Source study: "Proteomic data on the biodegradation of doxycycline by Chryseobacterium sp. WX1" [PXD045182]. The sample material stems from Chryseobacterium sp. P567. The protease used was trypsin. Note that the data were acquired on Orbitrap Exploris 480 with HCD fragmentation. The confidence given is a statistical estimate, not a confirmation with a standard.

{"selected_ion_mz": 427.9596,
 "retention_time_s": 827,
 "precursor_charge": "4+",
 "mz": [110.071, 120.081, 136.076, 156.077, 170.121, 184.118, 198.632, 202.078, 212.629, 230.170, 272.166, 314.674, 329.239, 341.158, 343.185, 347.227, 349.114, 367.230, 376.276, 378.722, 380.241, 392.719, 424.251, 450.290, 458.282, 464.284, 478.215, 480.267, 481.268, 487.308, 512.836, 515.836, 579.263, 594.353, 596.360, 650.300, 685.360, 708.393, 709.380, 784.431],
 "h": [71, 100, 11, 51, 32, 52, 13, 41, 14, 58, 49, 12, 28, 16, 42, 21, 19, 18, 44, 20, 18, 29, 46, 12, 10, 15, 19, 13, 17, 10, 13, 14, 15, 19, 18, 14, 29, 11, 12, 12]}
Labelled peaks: 110.07 is H immonium, 120.08 is F immonium, 156.08 is y(1), 184.12 is b(1) 2+, 212.63 is b(2) 2+, 230.17 is cleaved tag, 314.67 is b(4) 2+, 341.16 is y(3), 343.19 is b(5) 2+, 367.23 is b(1), 392.72 is b(6) 2+, 424.25 is b(2), 478.22 is y(4), 579.26 is y(5), 650.30 is y(6), 685.36 is b(5), 784.43 is b(6)
Possible sequences:
- [TMT6plex]-HGFGGVM[Oxidation]QATHGQH (0.99)
Theoretical neutral mass: 1707.8103 Da | Bond coverage: 10 of 13 | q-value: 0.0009 | Specificity: one end was not made by the enzyme | Stretches of unproven order: F3-G4, M7-Q8, G12-Q13